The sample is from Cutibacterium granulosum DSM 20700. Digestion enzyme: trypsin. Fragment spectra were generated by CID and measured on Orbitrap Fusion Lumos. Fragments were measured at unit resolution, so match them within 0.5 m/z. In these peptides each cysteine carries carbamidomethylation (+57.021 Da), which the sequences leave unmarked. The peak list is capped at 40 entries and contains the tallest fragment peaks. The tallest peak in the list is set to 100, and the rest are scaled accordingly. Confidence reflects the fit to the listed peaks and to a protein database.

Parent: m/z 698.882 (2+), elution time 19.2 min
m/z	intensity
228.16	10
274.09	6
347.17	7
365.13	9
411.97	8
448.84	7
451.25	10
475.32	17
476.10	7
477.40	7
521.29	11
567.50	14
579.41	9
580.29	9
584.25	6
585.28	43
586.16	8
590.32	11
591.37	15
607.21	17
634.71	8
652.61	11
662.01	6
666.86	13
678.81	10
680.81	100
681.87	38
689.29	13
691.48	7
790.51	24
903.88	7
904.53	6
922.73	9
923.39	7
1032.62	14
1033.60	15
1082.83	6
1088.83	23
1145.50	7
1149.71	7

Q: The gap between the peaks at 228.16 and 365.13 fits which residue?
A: Difference 136.97, in line with histidine (H) (residue mass 137.06).

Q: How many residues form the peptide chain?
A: It contains 12 residues.

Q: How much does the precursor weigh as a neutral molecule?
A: The expression (m/z − 1.00728) × 2 evaluates to 1395.749 Da.

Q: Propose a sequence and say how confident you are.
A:
1. KVHELTVDAQTR - very strong, 99%

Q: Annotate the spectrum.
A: {"475.32": "y4", "689.29": "y6", "1032.62": "y9", "585.28": "y10^2", "228.16": "b2", "365.13": "b3", "607.21": "b5", "922.73": "b8", "347.17": "b3-18", "477.40": "b4-17", "691.48": "b6-17", "904.53": "b8-18", "579.41": "a5", "590.32": "y5 or b5-17", "790.51": "y7 or b7-17"}

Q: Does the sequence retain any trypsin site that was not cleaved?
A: 1 (after K1).

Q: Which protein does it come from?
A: Cell wall synthesis protein Wag31 (L860_01970, A0A9X5LUY9), residues 196 to 207; number of other genes with the same peptide: 1.